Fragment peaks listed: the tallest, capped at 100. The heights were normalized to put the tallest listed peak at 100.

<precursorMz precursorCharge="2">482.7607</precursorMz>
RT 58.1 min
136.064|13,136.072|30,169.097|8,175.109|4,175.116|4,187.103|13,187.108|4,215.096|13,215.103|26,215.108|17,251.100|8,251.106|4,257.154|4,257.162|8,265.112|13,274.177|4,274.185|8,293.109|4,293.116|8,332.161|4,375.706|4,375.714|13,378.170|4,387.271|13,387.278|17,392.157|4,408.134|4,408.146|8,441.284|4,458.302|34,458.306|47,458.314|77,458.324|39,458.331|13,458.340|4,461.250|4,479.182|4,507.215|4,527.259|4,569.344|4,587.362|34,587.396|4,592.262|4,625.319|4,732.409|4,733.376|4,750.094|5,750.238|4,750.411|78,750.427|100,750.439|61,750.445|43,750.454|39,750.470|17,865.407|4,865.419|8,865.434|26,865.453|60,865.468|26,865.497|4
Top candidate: VDYEAIVR - firm, 99%
Modifications: none; Elemental formula: C43H69N11O14; Share of listed intensity explained: 28%; Bond coverage: 7 of 7; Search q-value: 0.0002; From protein: S-adenosylmethionine synthase (METM, A8HYU5)
Annotation: y1 175.116, y2 274.185, y3 387.271, y4 458.306, y5 587.362, y6 750.411, y6²⁺ 375.714, y7 865.434, b2 215.103, b3 378.170, b4 507.215, y2-NH3 257.162, y4-NH3 441.284, y5-H2O 569.344, y6-H2O 732.409, y6-NH3 733.376, a2 187.108

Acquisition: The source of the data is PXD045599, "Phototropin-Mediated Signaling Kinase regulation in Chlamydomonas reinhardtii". Taxon: Chlamydomonas reinhardtii. Proteins were digested with trypsin. Source instrument: TripleTOF 5600.